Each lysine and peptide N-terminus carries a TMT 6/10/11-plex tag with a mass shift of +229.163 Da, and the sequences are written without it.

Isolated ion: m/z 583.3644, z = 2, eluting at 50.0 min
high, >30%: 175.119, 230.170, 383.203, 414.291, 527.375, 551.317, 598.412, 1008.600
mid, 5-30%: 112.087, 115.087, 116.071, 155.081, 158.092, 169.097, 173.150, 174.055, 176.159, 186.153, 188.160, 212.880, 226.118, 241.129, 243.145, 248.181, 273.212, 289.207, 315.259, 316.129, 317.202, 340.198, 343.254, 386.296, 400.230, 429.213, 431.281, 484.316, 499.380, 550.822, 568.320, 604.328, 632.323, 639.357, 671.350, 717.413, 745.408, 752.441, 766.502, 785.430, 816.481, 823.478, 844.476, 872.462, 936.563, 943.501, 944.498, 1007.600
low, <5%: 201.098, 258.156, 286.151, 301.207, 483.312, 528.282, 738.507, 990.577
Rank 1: LALAPAPGAR
Probability correct: 99%
Mods: only the fixed ones | Monoisotopic mass: 1164.7182 Da | Precursor error: -3.4 ppm | Share of listed intensity explained: 48% | Cleavages seen: 6 of 9 | From protein: N-acylglucosamine 2-epimerase (RENBP, F7B0V7) | Measured neutral mass: 1164.714 Da
Matched peaks: 230.170 = intact tag, 175.119 = y1, 598.412 = b4, 383.203 = y4-NH3, 414.291 = b2, 527.375 = b3, 823.478 = y9, 343.254 = b1, 315.259 = a1, 568.320 = y6, 158.092 = y1-NH3, 639.357 = y7, 766.502 = b6, 752.441 = y8, 400.230 = y4, 226.118 = internal APG, 112.087 = imm R-NH3, 499.380 = a3, 386.296 = a2, 286.151 = y3-NH3, 738.507 = a6

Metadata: The biological material was derived from Equus caballus. Conditions of this sample: strain: Warmblood; material: gluteus medius muscle; mixed groups: myofibrillar myopathy and control horses in one TMT10 set; extract: RIPA buffer protein extract, tryptic peptides. The enzyme used for digestion was trypsin. The spectra were recorded on Q Exactive HF.